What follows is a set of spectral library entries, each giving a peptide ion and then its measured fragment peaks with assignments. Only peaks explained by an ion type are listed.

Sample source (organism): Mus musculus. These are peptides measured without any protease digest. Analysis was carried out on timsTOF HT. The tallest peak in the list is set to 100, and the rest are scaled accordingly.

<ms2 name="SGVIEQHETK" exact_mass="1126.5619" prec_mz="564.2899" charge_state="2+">
<mzs>244.133 248.163 267.112 359.188 377.206 395.169 442.730 468.240 486.258 492.262 496.214 496.251 514.264 520.773 524.213 555.286 555.781 624.306 625.296 642.323 751.386 753.350 754.340 771.361 867.424 868.425 880.419 884.447 981.468 983.517</mzs>
<intensities>7 14 4 6 7 4 38 4 4 29 4 5 33 24 7 4 5 8 15 45 5 15 5 100 5 6 15 83 8 8</intensities>
<label>"b3" "y2" "int(HE)" "y3-18" "y3" "int(EQH)" "y7^2" "b5-18" "b5" "y8^2" "int(QHET)" "y4-18" "y4" "y9^2" "int(EQHE)" "precursor-18^2" "precursor-17^2" "y5-18" "y5-17" "y5" "b7" "y6-18" "y6-17" "y6" "y7-17" "y7-17 iso1" "b8" "y7" "b9" "y8"</label>
</ms2>
Est. probability: 99%

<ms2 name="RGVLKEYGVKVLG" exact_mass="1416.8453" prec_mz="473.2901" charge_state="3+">
<mzs>285.205 333.209 342.217 398.286 423.749 426.283 449.201 467.616 487.794 515.353 554.377 565.843 572.382 606.371 606.855 615.372 683.421 735.439 1002.575</mzs>
<intensities>18 24 16 10 12 97 10 13 22 11 86 100 14 55 17 69 36 70 11</intensities>
<label>"a3" "b6-18^2" "b6^2" "a4" "b7^2" "b4" "int(EYGV)" "precursor-17^3" "y9-18^2" "y5" "b5" "b10^2" "y6" "b11-18^2" "b11-17^2" "b11^2" "b6" "y7" "b9"</label>
</ms2>
Est. probability: 99%

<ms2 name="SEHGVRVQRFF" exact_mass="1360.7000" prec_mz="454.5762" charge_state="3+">
<mzs>448.571 448.901 476.279 504.793 564.808 573.323 597.314 629.340 637.843 649.310 696.384 991.547</mzs>
<intensities>6 6 22 100 24 92 8 17 34 7 14 8</intensities>
<label>"precursor-18^3" "precursor-17^3" "y7^2" "y8^2" "y9-17^2" "y9^2" "y4" "y10-17^2" "y10^2" "b6-17" "y5" "y8-17"</label>
</ms2>
Est. probability: 99%